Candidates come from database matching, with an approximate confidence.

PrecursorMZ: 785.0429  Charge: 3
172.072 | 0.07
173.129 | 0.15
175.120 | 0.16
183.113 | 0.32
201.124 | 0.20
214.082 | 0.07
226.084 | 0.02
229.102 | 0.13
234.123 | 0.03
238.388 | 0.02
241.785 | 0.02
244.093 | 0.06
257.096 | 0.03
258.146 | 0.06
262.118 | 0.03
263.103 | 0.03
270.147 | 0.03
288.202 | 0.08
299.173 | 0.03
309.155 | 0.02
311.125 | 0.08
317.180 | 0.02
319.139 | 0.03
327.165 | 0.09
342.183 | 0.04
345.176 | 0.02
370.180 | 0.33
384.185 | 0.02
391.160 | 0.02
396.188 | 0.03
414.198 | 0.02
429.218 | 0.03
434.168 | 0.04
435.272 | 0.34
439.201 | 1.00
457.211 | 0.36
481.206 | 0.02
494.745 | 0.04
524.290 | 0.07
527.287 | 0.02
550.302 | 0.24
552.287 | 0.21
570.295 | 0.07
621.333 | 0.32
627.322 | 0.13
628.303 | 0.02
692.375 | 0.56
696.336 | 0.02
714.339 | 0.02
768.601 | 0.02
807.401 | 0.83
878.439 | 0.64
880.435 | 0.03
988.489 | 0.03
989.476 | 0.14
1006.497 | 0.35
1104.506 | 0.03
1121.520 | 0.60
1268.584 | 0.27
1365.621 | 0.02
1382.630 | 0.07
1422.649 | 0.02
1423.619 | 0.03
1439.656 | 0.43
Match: C(+39.99)ILSLGSSIGNFDQADAADFLR - 75%
Neutral mass: 2352.107 Da
Peak identities: 172.072 (int GN), 173.129 (int LS-CO), 175.120 (y1), 183.113 (int LS-H2O), 201.124 (int LS), 229.102 (a2), 234.123 (int NF-CO), 244.093 (int DQ), 257.096 (b2), 258.146 (int SLG), 262.118 (int NF), 263.103 (int FD), 288.202 (y2), 319.139 (int GNF), 342.183 (a3), 345.176 (int SLGS), 370.180 (b3), 391.160 (int FDQ), 429.218 (a4), 434.168 (int GNFD), 435.272 (y3), 439.201 (b4-H2O), 457.211 (b4), 494.745 (y9-H2O++), 550.302 (y4), 552.287 (b5-H2O), 570.295 (b5), 621.333 (y5), 627.322 (b6), 692.375 (y6), 696.336 (b7-H2O), 714.339 (b7), 807.401 (y7), 878.439 (y8), 988.489 (y9-H2O), 989.476 (y9-NH3), 1006.497 (y9), 1104.506 (y10-NH3), 1121.520 (y10), 1268.584 (y11), 1365.621 (y12-NH3), 1382.630 (y12), 1422.649 (y13-NH3), 1439.656 (y13)

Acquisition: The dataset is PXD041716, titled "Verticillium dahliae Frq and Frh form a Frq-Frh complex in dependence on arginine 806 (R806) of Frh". The sample derives from Verticillium dahliae JR2. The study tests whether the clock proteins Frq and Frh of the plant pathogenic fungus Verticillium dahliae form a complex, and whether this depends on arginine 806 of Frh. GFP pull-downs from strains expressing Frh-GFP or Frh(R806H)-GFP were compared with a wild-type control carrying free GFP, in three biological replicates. Recorded for this sample: strain: JR2; material: mycelium; medium: simulated xylem medium; time: 2 days; extract: GFP pull-down eluate. Proteolytic enzyme: trypsin. The experiment used Q Exactive HF as its mass spectrometer. The peak lists were processed by MaxQuant, which moves fragments of known charge to their 1+ m/z.